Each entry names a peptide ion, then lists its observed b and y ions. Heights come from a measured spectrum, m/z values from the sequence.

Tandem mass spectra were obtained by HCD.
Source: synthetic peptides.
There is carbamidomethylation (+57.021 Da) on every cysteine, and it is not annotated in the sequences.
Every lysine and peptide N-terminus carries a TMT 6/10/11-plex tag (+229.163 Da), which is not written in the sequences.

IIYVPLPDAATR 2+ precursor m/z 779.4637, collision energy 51
175.1190=450 = y1
276.1666=60 = y2
343.2543=999 = b1
347.2037=40 = y3
418.2408=529 = y4
456.3383=699 = b2
533.2678=20 = y5
619.4017=450 = b3
630.3206=60 = y6
718.4701=160 = b4
840.4574=60 = y8
939.5258=10 = y9

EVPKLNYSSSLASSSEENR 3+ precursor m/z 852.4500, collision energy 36
175.1190=519 = y1
289.1619=719 = y2
359.2128=959 = b1
418.2045=290 = y3
456.7996=330 = b4^2
458.2812=929 = b2
513.3416=350 = b5^2
547.2471=40 = y4
570.3631=669 = b6^2
634.2791=110 = y5
651.8947=430 = b7^2
695.4108=370 = b8^2
721.3111=140 = y6
738.9268=360 = b9^2
782.4427=609 = b10^2
808.3431=350 = y7
838.9848=340 = b11^2
874.5034=519 = b12^2
879.3802=539 = y8
918.0194=190 = b13^2
961.5354=70 = b14^2
992.4644=240 = y9
1049.5343=999 = y17^2
1069.5728=160 = b16^2
1079.4963=290 = y10
1099.0685=300 = y18^2
1134.0940=150 = b17^2
1166.5284=360 = y11
1191.1155=320 = b18^2
1253.5604=450 = y12
1416.6238=150 = y13
1530.6666=190 = y14
1643.7507=120 = y15

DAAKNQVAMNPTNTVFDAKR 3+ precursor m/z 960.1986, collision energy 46
175.1190=430 = y1
302.2106=160 = y3^2
345.1971=599 = b1
359.7241=10 = y4^2
416.2343=360 = b2
422.7683=90 = b4^2
433.2583=20 = y5^2
479.7897=340 = b5^2
482.7925=20 = y6^2
487.2714=260 = b3
532.3768=60 = y2
543.8190=999 = b6^2
593.3532=390 = b7^2
603.4139=669 = y3
628.8718=270 = b8^2
694.3920=60 = b9^2
718.4409=50 = y4
751.4135=60 = b10^2
844.5293=70 = b4
865.5093=70 = y5
958.5722=100 = b5
964.5778=40 = y6
1065.6254=30 = y7
1086.6307=90 = b6
1179.6683=30 = y8
1185.6992=40 = b7
1256.7363=40 = b8
1280.7161=30 = y9
1377.7688=50 = y10

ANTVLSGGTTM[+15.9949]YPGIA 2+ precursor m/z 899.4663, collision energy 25
203.1390=50 = y2
260.1605=20 = y3
301.2073=10 = b1
357.2133=999 = y4
415.2502=10 = b2
516.2979=30 = b3
520.2766=150 = y5
615.3663=130 = b4
667.3120=10 = y6
728.4504=210 = b5
815.4824=100 = b6
872.5039=50 = b7
929.5254=50 = b8
983.4503=10 = y10
1030.5730=100 = b9
1131.6207=80 = b10
1278.6561=170 = b11
1441.7195=360 = b12

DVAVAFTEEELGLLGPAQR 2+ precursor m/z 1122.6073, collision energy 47
175.1190=170 = y1
303.1775=30 = y2
345.1971=999 = b1
374.2146=10 = y3
444.2656=460 = b2
471.2674=40 = y4
515.3027=589 = b3
528.2889=80 = y5
614.3711=260 = b4
641.3729=20 = y6
685.4082=170 = b5
754.4570=10 = y7
811.4785=30 = y8
832.4766=40 = b6
924.5625=40 = y9
933.5243=10 = b7
1053.6051=20 = y10
1182.6477=10 = y11